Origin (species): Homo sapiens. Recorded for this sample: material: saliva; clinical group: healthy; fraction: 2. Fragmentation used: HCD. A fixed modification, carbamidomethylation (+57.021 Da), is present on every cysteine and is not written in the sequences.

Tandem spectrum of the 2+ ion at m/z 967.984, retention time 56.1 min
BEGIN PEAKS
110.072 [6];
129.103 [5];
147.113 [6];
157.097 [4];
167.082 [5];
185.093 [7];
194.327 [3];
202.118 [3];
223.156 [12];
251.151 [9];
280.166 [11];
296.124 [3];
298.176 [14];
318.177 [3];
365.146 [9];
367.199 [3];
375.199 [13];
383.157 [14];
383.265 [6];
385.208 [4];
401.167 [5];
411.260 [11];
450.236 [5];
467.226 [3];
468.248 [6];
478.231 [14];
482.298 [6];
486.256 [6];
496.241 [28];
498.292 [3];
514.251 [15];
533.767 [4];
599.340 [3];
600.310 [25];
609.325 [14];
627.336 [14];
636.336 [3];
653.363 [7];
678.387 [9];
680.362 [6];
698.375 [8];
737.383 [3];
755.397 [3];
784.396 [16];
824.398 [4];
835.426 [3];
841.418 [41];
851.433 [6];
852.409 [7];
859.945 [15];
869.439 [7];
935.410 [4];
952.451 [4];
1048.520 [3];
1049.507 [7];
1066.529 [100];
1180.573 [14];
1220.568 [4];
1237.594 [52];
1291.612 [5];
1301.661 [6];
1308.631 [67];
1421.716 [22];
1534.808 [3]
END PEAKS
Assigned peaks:
- 129.103: y1-H2O
- 147.113: y1
- 157.097: int(SP-CO)
- 167.082: int(SP-H2O)
- 185.093: int(SP)
- 280.166: int(PSL-H2O)
- 296.124: b3-H2O
- 298.176: int(PSL)
- 318.177: y3
- 375.199: y4
- 383.157: b4-H2O
- 385.208: int(SPSL)
- 401.167: b4
- 411.260: int(PSLI)
- 467.226: int(PQGPS)
- 482.298: int(PSLIA)
- 486.256: a5
- 496.241: b5-H2O
- 514.251: b5
- 533.767: y11²⁺
- 599.340: a6
- 600.310: y6
- 609.325: b6-H2O
- 627.336: b6
- 680.362: b7-H2O
- 698.375: b7
- 737.383: b8-H2O
- 755.397: b8
- 784.396: y8
- 824.398: y9-NH3
- 841.418: y9
- 851.433: b9-H2O
- 852.409: b9-NH3
- 859.945: y18²⁺
- 869.439: b9
- 952.451: y10-NH3
- 1048.520: y11-H2O
- 1049.507: y11-NH3
- 1066.529: y11
- 1180.573: y12
- 1220.568: y13-NH3
- 1237.594: y13
- 1291.612: y14-NH3
- 1308.631: y14
- 1421.716: y15
- 1534.808: y16
Leading candidate: ESPSLIAGNPQGPSPQGGNK, 99%
Modified residues: none
Molecular formula: C81H131N25O30
Monoisotopic mass: 1933.9494 Da
Explained intensity: 85%
Backbone bonds with an ion: 13 of 19
Source protein: Basic salivary proline-rich protein 1 (PRB1, P04280)
Location: 27-46